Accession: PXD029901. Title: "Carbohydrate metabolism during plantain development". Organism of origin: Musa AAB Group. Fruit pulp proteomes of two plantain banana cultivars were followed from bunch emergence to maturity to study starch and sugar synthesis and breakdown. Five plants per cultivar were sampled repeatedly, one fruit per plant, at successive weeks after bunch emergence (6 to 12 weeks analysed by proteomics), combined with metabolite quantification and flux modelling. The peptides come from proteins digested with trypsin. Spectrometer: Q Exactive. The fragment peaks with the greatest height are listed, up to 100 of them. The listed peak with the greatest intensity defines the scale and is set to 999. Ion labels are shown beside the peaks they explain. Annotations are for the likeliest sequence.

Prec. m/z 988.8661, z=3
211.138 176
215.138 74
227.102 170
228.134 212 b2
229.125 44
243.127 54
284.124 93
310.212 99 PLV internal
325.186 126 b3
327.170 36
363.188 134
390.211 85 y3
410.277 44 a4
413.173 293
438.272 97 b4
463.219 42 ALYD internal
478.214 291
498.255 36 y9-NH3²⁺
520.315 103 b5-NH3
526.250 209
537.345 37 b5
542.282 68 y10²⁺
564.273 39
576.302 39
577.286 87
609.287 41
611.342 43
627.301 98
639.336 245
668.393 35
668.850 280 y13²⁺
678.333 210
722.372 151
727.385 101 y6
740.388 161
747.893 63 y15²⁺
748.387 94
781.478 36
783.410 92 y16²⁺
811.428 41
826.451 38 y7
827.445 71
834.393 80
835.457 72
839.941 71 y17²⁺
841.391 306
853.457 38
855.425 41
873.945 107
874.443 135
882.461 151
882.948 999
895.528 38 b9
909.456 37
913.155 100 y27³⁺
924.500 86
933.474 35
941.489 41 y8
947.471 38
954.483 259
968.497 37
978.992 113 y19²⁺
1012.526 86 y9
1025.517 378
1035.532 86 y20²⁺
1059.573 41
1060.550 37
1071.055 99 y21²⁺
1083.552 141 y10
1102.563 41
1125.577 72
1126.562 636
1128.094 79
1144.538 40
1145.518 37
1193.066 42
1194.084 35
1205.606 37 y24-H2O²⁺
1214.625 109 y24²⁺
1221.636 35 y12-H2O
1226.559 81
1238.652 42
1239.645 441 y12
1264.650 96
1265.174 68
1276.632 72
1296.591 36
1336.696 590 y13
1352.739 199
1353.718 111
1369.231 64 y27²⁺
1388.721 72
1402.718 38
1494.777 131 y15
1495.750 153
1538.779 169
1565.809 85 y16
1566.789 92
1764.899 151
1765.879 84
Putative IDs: {"LNPLVSSLALYDIAGTPGVAADVSHINTR": "99%"}
PTMs: none
Explained intensity: 31%
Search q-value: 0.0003
Residues the ladder does not order: L1-N2, S6-L8, Y11-D12, G15-T16, G18-V19, S24-I26, N27-R29